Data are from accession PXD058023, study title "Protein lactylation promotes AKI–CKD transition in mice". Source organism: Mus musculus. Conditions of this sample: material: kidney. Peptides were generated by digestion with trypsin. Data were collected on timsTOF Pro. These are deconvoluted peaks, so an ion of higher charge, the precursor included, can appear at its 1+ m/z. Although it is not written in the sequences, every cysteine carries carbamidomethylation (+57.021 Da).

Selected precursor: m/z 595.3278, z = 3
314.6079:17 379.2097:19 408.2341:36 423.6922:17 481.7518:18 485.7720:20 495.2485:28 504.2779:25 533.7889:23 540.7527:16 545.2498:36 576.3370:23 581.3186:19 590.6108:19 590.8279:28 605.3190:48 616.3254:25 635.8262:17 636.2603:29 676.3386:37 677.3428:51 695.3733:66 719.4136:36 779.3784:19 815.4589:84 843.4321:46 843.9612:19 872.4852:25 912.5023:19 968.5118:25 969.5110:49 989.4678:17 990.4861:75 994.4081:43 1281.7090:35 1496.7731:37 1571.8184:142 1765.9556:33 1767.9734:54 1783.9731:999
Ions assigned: 1783.9731 p; 1571.8184 y13; 815.4589 y7; 969.5110 b8; 605.3190 y5; 1496.7731 b13; 408.2341 y7++; 504.2779 y4; 872.4852 y8; 533.7889 b9++; 912.5023 b7; 581.3186 b10-H2O++; 635.8262 y11++
Sequence: VLSK(hib)HNFGPITTDIR
Estimated confidence: 0.85
Close rivals: none close
PTMs: hydroxyisobutyrylation on K4
Chemical formula: C80H130N22O24
Monoisotopic mass: 1782.9628 Da
Bond coverage: 8 of 14
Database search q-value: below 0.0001
Source protein: Mitochondrial peptide methionine sulfoxide reductase (Msra, Q9D6Y7)
Location: 180-194
Neutral mass: 1782.962 Da
Stretches of unproven order: V1-L2, S3-K4, H5-F7, T12-D13, I14-R15